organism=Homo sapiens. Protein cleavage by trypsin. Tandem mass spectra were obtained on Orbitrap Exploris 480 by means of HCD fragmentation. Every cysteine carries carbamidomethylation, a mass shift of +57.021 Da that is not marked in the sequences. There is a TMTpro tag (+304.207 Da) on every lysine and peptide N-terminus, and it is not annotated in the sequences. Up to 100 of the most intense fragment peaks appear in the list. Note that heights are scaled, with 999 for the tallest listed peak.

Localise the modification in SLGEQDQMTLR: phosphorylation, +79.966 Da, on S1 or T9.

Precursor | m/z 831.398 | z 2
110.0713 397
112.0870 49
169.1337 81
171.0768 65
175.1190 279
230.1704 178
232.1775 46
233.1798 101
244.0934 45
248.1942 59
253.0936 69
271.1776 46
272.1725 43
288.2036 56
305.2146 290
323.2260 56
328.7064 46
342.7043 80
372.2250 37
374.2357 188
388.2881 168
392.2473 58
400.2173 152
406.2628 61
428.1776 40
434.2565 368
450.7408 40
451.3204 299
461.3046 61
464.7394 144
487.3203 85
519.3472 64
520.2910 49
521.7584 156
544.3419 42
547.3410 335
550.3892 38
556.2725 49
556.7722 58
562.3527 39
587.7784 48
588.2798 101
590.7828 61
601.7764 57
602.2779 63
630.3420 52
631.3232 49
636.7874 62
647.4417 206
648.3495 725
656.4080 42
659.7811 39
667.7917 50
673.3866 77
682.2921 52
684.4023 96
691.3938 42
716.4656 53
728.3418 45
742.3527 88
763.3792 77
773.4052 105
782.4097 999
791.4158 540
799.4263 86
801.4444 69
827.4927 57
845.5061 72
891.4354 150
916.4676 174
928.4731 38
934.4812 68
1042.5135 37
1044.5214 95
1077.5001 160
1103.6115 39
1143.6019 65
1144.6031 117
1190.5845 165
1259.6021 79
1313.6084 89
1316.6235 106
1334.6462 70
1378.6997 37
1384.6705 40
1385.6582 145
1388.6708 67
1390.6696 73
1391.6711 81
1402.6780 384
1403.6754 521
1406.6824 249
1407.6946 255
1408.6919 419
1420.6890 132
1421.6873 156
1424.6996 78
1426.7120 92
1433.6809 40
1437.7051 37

S[Phospho]LGEQDQMTLR, modified at S1. Ion evidence (y5+ at 648.3495, y9+ at 1077.5001 and y10+ at 1190.5845) fits S1, not T9.

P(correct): 99%
Labelled peaks:
precursor-H3PO4++ 782.4097
y5+ 648.3495
cleaved tag 305.2146
y1+ 175.1190
b6-H3PO4+ 916.4676
y10+ 1190.5845
y9+ 1077.5001
y7+ 891.4354
b7-H3PO4+ 1044.5214
b2-H3PO4+ 487.3203
b4-H3PO4+ 673.3866
y6+ 763.3792
b5-H3PO4+ 801.4444
y2+ 288.2036
y5-H2O+ 630.3420
y4+ 520.2910
immonium R-NH3 112.0870
y5-NH3+ 631.3232
y2-NH3+ 271.1776
b3-H3PO4+ 544.3419
y3-NH3+ 372.2250